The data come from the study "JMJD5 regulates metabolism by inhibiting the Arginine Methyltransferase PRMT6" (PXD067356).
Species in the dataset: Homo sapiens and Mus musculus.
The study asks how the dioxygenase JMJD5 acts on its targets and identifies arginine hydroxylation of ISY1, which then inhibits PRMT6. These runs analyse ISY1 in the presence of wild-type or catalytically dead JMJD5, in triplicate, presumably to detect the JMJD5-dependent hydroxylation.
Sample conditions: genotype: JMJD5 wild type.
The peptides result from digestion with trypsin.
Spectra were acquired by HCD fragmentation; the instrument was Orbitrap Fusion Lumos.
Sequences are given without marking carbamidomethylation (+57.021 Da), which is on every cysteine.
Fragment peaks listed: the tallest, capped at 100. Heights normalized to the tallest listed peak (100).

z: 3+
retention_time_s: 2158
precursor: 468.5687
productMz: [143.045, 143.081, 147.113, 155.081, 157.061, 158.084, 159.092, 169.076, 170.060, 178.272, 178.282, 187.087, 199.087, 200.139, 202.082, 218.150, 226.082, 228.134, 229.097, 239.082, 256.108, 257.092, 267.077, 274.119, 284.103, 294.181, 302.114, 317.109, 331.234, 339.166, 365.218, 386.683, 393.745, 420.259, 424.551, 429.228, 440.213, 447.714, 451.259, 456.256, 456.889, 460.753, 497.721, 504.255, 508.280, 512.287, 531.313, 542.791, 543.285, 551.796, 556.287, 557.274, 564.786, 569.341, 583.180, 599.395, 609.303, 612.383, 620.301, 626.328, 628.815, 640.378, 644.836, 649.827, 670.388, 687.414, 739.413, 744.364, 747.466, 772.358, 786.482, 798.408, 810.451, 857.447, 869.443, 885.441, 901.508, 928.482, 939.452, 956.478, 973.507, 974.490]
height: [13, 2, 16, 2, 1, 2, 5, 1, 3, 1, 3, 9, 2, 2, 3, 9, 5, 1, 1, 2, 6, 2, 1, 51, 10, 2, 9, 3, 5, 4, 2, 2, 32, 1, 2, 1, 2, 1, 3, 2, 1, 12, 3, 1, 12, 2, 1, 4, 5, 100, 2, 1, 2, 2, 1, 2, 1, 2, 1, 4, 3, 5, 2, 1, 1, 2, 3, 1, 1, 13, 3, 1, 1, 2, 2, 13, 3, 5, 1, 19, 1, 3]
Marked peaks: y1 (147.113) | imm. W (159.092) | y2-H2O (200.139) | internal-SN (202.082) | y2 (218.150) | a2 (274.119) | b2-H2O (284.103) | b2 (302.114) | internal-SND (317.109) | y3 (331.234) | y7^2 (393.745) | y8^2 (451.259) | internal-VRAE (456.256) | y9^2 (508.280) | y5 (531.313) | y10-H2O^2 (542.791) | y10-NH3^2 (543.285) | y10^2 (551.796) | y11^2 (644.836) | y6-NH3 (670.388) | y6 (687.414) | y7 (786.482) | y8 (901.508)
Top candidate: DWSNDVRAELAK (0.99)
Molecular formula: C60H94N18O21
Monoisotopic mass: 1402.6841 Da
Error: +0.1 ppm
Matched intensity: 60%
Cleavages seen: 10 of 11
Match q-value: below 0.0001
From protein: DNA-dependent protein kinase catalytic subunit (PRKDC, P78527)
Organism: Homo sapiens
Observed mass: 1402.684 Da
Stretches of unproven order: A8-E9